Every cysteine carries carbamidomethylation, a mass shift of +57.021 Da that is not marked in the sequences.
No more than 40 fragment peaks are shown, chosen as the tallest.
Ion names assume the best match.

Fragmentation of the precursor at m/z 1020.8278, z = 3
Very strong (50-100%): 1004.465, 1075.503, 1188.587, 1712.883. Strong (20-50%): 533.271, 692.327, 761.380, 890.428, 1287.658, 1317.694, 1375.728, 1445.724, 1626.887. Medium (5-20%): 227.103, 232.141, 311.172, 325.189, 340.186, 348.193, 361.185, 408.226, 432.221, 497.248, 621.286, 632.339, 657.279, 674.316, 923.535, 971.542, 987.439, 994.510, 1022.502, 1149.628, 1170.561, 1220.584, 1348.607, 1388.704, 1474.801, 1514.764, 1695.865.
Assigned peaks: y2 at 232.141, y3 at 361.185, y4 at 432.221, y5 at 533.271, y6 at 632.339, y7 at 761.380, y8 at 890.428, y9 at 1004.465, y10 at 1075.503, y12 at 1287.658, y13 at 1388.704, y14 at 1445.724, y17 at 1712.883, b3 at 348.193, b6 at 621.286, b7 at 692.327, b12 at 1348.607, y9-NH3 at 987.439, y17-NH3 at 1695.865, b7-H2O at 674.316, b11-H2O at 1170.561, int. PVN at 311.172, int. PGLG at 325.189, int. PVNWC at 657.279
Peptide call: LAYASDAPVNWCPGLGTVLANEEVTAEGR
Confidence in the match: 99%
PTMs: only the fixed ones
Chemical formula: C133H206N36O45S
Calculated monoisotopic mass: 3059.4658 Da
Mass error: -1.4 ppm
Matched intensity: 63%
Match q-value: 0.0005
Protein match: Leucine--tRNA ligase (leuS, A0ABY3Z6D1)
Protein positions: 220-248
Organism: Streptomyces rimosus
Order not fixed by the main ion series: L1-Y3, A4-D6, P8-C12, P13-L15, V18-L19, G28-R29

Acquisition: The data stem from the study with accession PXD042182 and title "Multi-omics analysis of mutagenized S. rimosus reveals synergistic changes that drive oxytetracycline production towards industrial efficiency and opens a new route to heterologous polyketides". Biological source: Streptomyces rimosus subsp. rimosus. The sample: material: cells. Protein digestion was performed with trypsin. Instrument = Q Exactive HF. Fragment peaks have been charge-reduced to 1+ wherever their charge could be determined.